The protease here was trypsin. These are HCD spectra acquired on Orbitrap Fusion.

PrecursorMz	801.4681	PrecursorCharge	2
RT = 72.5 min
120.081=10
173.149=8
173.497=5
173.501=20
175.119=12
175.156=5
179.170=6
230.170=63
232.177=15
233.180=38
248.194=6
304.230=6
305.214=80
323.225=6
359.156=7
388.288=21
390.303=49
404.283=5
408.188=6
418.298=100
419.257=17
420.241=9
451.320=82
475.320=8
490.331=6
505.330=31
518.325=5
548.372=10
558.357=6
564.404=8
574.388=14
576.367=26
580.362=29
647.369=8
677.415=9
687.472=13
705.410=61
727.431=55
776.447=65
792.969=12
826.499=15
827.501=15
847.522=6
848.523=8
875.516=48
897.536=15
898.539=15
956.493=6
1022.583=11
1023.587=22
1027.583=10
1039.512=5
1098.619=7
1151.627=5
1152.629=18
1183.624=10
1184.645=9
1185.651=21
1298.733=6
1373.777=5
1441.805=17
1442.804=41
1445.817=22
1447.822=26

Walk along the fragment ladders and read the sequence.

For the precursor at m/z 801.4681 in charge state 2+, the neutral mass is 1600.922 Da.

The y series goes from the C-terminus, and its starting value is water plus a proton (19.018):
y1 451.320: +432.302 = K(+304.21)
y2 580.362: +129.042 = E
y3 727.431: +147.069 = F
y4 826.499: +99.068 = V
y5 897.536: +71.037 = A
y ion 1184.645: +287.109 = a gap that may be T + W (this step gives no order)
Delta (MH+ - last y): 417.28 = L/I with the terminal +304.21

b ladder as read from the N-terminus, with a proton (1.007) as the base:
b1 418.298: +417.291 = L/I with the terminal +304.21
b2 505.330: +87.032 = S
b3 576.367: +71.037 = A
b4 705.410: +129.043 = E
b5 776.447: +71.037 = A
b6 875.516: +99.069 = V
b7 1022.583: +147.067 = F
b8 1151.627: +129.044 = E
Gap from the last b ion to MH+ - H2O: 432.29 = K(+304.21)

The match is the peptide [TMTpro]-LSAEAVFEK[TMTpro]. Its calculated mass is 1600.932 Da. Telling L from I takes more than these masses.

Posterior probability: 0.90
Matched peaks:
- 120.081: imm F
- 305.214: cleaved tag
- 359.156: int(SAEA)
- 390.303: a(1)
- 418.298: b(1)
- 451.320: y(1)
- 505.330: b(2)
- 548.372: a(3)
- 558.357: b(3)-H2O
- 576.367: b(3)
- 580.362: y(2)
- 677.415: a(4)
- 705.410: b(4)
- 727.431: y(3)
- 776.447: b(5)
- 826.499: y(4)
- 827.501: y(4) M+1
- 847.522: a(6)
- 875.516: b(6)
- 897.536: y(5)
- 898.539: y(5) M+1
- 1022.583: b(7)
- 1151.627: b(8)
- 1184.645: y(8)